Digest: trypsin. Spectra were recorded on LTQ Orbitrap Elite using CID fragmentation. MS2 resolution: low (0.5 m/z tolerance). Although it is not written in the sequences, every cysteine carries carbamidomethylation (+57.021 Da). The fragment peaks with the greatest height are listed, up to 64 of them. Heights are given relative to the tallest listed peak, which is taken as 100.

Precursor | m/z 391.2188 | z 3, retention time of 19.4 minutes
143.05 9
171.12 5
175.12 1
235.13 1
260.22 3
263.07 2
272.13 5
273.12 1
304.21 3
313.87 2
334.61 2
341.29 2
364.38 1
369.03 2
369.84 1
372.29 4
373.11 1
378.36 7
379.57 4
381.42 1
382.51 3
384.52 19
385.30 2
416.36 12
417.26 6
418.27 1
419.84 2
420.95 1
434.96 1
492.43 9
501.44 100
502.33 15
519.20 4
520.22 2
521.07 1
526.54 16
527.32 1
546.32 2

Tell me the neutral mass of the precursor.
Neutral mass = 3 × (m/z − 1.00728) = 1170.635 Da.

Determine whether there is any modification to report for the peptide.
Yes. Present: acetylation on K3.

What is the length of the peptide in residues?
9 amino acid residues.

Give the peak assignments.
- 304.21: y2+
- 416.36: y6++
- 501.44: y7++
- 171.12: b2+
- 341.29: b3+
- 313.87: b5++
- 378.36: b6++
- 492.43: y7-H2O++
- 143.05: a2+

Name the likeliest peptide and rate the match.
GIK[Acetyl]REEIER - 0.99